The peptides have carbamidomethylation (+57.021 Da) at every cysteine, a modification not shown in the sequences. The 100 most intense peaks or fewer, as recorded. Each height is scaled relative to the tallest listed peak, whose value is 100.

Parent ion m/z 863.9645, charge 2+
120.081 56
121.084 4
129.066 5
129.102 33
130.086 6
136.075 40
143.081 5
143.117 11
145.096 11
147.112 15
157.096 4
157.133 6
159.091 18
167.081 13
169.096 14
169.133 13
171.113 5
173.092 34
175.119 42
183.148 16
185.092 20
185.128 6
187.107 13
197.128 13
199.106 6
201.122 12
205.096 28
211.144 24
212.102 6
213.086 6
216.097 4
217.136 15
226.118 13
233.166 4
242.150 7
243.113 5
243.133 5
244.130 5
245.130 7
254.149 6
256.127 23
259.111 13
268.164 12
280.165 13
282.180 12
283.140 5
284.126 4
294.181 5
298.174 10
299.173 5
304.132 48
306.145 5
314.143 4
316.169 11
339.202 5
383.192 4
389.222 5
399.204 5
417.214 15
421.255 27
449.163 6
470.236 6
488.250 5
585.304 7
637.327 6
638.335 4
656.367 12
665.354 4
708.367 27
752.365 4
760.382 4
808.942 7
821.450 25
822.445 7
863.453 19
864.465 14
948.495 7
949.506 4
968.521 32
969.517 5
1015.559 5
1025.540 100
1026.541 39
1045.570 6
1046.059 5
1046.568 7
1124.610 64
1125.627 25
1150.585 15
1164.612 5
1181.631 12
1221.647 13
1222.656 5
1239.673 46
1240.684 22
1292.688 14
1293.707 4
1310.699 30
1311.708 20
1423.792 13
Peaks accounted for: 175.119 -> y1 +R, 421.255 -> y3 +FV, 637.327 -> y5 +TD, 708.367 -> y6 +A, 821.450 -> y7 +I, 968.521 -> y8 +F, 1025.540 -> y9 +G, 1124.610 -> y10 +V, 173.092 -> b2 +TA, 256.127 -> b3-CH4SO, 585.304 -> b6-H2O, 145.096 -> a2, 120.081 -> Imm-F, 121.084 -> Imm-F M+1, 638.335 -> y5 M+1, 969.517 -> y8 M+1, 1026.541 -> y9 M+1
Best hit: TAM[+15.9949]LAVVGFIATDFVR
Confidence in the match: 0.98
Elemental formula: C79H127N19O22S
Theoretical neutral mass: 1725.9124 Da
Error: +1.2 ppm
Intensity explained: 35%
Source protein: Protein fucoxanthin chlorophyll a/c protein (PTTT1_LOCUS15975, A0A8J9X5E0)
Location: 76-91
Protein's organism: Phaeodactylum tricornutum
Neutral mass: 1725.914 Da

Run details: Source species: Phaeodactylum tricornutum. Sample details: material: cells. The peptides result from digestion with trypsin. The mass spectrometer used for acquisition was Q Exactive Plus.